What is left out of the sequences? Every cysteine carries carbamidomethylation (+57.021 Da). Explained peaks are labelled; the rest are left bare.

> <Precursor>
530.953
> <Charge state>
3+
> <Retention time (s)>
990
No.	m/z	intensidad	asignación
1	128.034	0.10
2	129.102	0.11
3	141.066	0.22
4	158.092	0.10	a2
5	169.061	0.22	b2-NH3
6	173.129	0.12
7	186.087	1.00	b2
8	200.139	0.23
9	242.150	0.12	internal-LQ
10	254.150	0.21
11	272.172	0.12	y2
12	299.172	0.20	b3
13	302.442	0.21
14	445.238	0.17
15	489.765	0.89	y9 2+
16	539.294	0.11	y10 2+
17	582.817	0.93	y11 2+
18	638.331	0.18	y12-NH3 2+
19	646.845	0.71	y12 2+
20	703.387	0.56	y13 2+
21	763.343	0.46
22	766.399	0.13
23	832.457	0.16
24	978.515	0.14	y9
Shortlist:
- ANLQSVPHASASRPR (highly likely)
Modified residues: none
Calculated mass: 1589.8386 Da
Explained intensity: 71%
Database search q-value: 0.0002
Protein match: Apolipoprotein L1 (APOL1, O14791)
Protein positions: 291-305
Residues the ladder does not order: A1-N2, P7-R13, P14-R15

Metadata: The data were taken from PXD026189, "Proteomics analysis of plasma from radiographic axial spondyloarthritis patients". Species of origin: Homo sapiens. Sample details: material: depleted plasma; time: baseline; treatment: none (pre-treatment); clinical group: axial spondyloarthritis, non-responder. Digestion of the proteins employed trypsin. Instrument | Q Exactive HF.